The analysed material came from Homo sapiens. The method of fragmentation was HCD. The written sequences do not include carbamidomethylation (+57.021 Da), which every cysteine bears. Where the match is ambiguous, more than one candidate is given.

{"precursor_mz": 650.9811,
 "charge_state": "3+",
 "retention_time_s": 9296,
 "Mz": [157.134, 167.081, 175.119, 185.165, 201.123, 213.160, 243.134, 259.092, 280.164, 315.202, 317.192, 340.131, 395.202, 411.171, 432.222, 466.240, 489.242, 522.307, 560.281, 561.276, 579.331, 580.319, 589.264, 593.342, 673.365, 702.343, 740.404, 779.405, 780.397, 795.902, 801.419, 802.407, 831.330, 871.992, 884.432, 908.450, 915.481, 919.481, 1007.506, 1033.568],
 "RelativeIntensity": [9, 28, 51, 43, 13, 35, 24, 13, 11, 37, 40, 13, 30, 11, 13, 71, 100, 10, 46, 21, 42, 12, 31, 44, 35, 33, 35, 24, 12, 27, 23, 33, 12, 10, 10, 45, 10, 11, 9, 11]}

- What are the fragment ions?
  175.119 [y1] | 340.131 [b3] | 395.202 [y3] | 411.171 [b4] | 466.240 [y4] | 579.331 [y5] | 589.264 [internal PAYQE] | 702.343 [internal PAYQEL] | 779.405 [y7] | 831.330 [b7] | 908.450 [y8] | 1007.506 [y9]

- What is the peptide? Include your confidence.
  - (pyro)-QMPAYQELVEEAIAYGR - confident

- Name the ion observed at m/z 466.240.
  The signal at m/z 466.240 is annotated y4: the last 4 residues (AYGR), charge 1+.

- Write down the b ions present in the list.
  b3, b4 and b7.

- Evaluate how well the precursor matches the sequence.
  Referenced to the computed m/z of 650.9804, the error is +1.1 ppm.